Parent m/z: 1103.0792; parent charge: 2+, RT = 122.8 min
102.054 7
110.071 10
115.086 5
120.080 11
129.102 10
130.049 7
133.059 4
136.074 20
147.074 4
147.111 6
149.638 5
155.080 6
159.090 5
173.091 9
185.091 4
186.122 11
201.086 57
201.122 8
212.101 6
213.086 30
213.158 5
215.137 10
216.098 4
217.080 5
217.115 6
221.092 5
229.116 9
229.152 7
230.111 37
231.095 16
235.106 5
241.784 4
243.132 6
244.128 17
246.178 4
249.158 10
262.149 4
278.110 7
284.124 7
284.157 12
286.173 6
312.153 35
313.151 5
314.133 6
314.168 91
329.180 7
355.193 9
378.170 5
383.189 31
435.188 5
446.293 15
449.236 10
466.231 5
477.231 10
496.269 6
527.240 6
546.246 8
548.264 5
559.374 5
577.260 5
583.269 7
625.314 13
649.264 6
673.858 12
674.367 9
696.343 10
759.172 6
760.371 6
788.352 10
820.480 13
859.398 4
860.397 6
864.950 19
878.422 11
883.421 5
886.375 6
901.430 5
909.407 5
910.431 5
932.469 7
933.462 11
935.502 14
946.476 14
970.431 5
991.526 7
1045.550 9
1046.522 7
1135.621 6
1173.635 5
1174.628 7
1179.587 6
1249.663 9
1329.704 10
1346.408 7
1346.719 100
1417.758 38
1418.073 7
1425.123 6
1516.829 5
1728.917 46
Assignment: AELYPDVAPNTVN[+0.9840]NFISLVK
Confidence in the match: almost certain, 98%
Mods: deamidation on N13
Theoretical neutral mass: 2204.1365 Da
Mass error: +3.3 ppm
Intensity explained: 61%
Cleavages seen: 14 of 19
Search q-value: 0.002
Organism: Blautia producta
Observed mass: 2204.144 Da
Peak annotations:
  1346.719 y12
  314.168 b3
  201.086 b2
  1728.917 y16
  1417.758 y13
  312.153 int(PDV)
  383.189 int(PDVA)
  213.086 int(PD)
  136.074 imm. Y
  864.950 y16^2+
  446.293 y4
  935.502 y8
  946.476 y17^2+
  820.480 y7
  673.858 y12^2+
  120.080 imm. F
  215.137 int(EL-CO)
  449.236 a4
  1329.704 y12-NH3
  129.102 y1-H2O
  477.231 b4
  173.091 a2
  1249.663 y11
  201.122 int(TV)
  102.054 imm. E
  229.152 y2-NH3
  243.132 int(EL)
  286.173 a3
  1135.621 y10
  527.240 int(PNTVN[+0.9840])
  147.111 y1
  212.101 int(PN)
  213.158 int(LV)
  559.374 y5
  1516.829 y14
  216.098 int(NT)
  185.091 int(PD-CO)
  859.398 b8
  246.178 y2

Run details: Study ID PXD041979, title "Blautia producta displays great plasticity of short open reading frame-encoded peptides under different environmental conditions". This one is from Blautia producta ATCC 27340 = DSM 2950. Enzyme: trypsin. Fragmentation by HCD.